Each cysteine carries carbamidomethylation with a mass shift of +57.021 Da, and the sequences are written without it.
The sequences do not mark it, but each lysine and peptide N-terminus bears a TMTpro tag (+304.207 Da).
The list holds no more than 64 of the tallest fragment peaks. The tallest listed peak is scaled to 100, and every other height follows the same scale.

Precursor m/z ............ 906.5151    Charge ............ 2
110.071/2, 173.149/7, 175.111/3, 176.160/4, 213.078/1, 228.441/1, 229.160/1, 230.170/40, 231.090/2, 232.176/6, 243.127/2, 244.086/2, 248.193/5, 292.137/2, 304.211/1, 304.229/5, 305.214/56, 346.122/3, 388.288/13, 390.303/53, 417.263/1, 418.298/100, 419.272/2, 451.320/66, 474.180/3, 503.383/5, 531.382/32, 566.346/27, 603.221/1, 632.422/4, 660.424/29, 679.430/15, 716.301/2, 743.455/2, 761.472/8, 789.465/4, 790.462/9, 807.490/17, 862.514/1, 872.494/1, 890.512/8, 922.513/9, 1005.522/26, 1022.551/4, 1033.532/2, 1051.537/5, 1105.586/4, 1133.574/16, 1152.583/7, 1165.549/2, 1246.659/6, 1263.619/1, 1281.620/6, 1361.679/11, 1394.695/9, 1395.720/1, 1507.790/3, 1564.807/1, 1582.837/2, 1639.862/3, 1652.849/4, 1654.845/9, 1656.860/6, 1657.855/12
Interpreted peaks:
451.320	y1
566.346	y2
679.430	y3
807.490	y4
922.513	y5
418.298	b1
531.382	b2
660.424	b3
761.472	b4
890.512	b5
790.462	y4-NH3
743.455	b4-H2O
390.303	a1
503.383	a2
862.514	a5
346.122	internal-TED
474.180	internal-TEDQ
305.214	whole tag
Top hit: IIETEDQIDK
Conf.: high, 99%
Modified residues: only the fixed ones | Monoisotopic mass: 1811.0173 Da | Matched intensity: 64% | Bond coverage: 9 of 9 | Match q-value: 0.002 | Protein match: Melanoma inhibitory activity protein 2 (MIA2, Q96PC5) | Precursor neutral mass: 1811.016 Da | Order not shown by the fragments: none

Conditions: The sample analysed here came from Homo sapiens. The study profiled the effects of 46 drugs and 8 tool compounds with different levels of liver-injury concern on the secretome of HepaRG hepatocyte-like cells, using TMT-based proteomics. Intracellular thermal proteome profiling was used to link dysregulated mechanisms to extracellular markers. For digestion, trypsin was used.